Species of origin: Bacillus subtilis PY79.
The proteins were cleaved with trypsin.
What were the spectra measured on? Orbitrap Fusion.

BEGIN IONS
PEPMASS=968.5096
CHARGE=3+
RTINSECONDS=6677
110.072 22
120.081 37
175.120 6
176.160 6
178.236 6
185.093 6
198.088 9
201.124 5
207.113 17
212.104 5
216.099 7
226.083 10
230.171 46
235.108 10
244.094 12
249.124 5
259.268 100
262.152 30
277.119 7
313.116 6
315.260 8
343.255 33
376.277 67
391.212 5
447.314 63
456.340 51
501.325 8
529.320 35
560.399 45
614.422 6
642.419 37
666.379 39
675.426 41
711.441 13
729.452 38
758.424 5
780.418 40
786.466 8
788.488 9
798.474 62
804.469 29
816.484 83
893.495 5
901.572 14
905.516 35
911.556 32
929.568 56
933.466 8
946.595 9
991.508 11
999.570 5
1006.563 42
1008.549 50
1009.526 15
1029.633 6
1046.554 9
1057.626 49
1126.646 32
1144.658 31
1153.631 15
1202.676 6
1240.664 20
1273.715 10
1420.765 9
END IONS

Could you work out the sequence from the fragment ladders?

Precursor neutral mass is 2902.507 Da (m/z 968.5096, charge state 3+).

y ladder (C-terminus first), start = water + proton (19.018):
y1 376.277: +357.259 = K(+229.16)
y2 447.314: +71.037 = A
y3 560.399: +113.085 = L/I
y4 675.426: +115.027 = D
y5 804.469: +129.043 = E
y6 905.516: +101.047 = T
y7 1006.563: +101.047 = T
y8 1153.631: +147.068 = F
y9 1240.664: +87.033 = S
Taking the last y ion from MH+ leaves 1662.85 = a gap of unknown composition

The b-ion series, read from the N-terminus, with a start of 1.007 (one proton):
b1 343.255: +342.248 = L/I with the terminal +229.16
b2 456.340: +113.085 = L/I
b3 642.419: +186.079 = W
b4 729.452: +87.033 = S
b5 816.484: +87.032 = S
b6 929.568: +113.084 = L/I
b7 1057.626: +128.058 = Q
b8 1144.658: +87.032 = S
b10 1420.765: +276.107 = a gap, perhaps E + F

The complement of y 1240.664 lies 243.09 from b 1420.765: a gap, perhaps D + Q, or E + N, or G + W

Result: [+229.1629]-LLWSSLQS(276.107 Da)(243.09 Da)SFTTEDLAK[+229.1629], incomplete where a mass is shown. L stands for leucine or isoleucine, which have the same mass.

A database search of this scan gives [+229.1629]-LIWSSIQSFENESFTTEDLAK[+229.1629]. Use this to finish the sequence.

276.107 = FE (calculated 276.111)
243.09 = NE (calculated 243.086)
Its calculated mass is 2902.501 Da, and the precursor gives 2902.507.

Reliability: 99%
Fragment assignments: 120.081 immonium F | 198.088 internal QS-H2O | 201.124 internal SI | 207.113 internal SF-CO | 216.099 internal QS | 226.083 internal EN-H2O | 230.171 cleaved tag | 235.108 internal SF | 244.094 internal EN | 249.124 internal FT | 277.119 internal FE | 315.260 a1 | 343.255 b1 | 376.277 y1 | 447.314 y2 | 456.340 b2 | 560.399 y3 | 614.422 a3 | 642.419 b3 | 675.426 y4 | 711.441 b4-H2O | 729.452 b4 | 788.488 a5 | 798.474 b5-H2O | 804.469 y5 | 816.484 b5 | 901.572 a6 | 905.516 y6 | 911.556 b6-H2O | 929.568 b6 | 1006.563 y7 | 1029.633 a7 | 1057.626 b7 | 1126.646 b8-H2O | 1144.658 b8 | 1153.631 y8 | 1240.664 y9 | 1273.715 b9-H2O | 1420.765 b10